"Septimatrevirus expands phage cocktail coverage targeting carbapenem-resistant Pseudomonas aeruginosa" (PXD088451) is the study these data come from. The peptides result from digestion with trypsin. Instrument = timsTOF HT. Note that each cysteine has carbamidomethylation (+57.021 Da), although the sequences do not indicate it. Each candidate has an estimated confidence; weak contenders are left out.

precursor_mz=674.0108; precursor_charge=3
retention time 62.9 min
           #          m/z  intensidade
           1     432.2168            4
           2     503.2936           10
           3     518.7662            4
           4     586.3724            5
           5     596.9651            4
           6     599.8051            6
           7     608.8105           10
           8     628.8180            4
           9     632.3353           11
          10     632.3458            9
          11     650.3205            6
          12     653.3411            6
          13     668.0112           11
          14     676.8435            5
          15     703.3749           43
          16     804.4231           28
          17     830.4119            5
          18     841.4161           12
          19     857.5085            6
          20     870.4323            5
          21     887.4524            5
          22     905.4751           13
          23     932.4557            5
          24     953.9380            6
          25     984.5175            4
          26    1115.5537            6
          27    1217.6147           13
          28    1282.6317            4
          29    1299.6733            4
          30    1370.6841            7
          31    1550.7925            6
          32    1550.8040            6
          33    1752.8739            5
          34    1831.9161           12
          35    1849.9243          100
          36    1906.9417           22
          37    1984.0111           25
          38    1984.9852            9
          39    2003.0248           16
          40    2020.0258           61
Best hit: IGPAMGKVTEMTTAELQSR [99%]
Calculated monoisotopic mass: 2019.0129 Da
Share of listed intensity explained: 73%
From protein: Internal (Core) protein (A0A6M4B765)
Measured neutral mass: 2019.011 Da
Annotation:
503.2936: y4
518.7662: y9++
599.8051: b12-H2O++
608.8105: b12++
632.3353: y5
650.3205: b13-H2O++
668.0112: prec-H2O+++
703.3749: y6
804.4231: y7
841.4161: y15++
887.4524: y8-H2O
905.4751: y8
984.5175: b10
1115.5537: b11
1370.6841: b14-H2O
1550.7925: y14
1752.8739: y16
1831.9161: y17-H2O
1849.9243: y17
1906.9417: y18
2020.0258: prec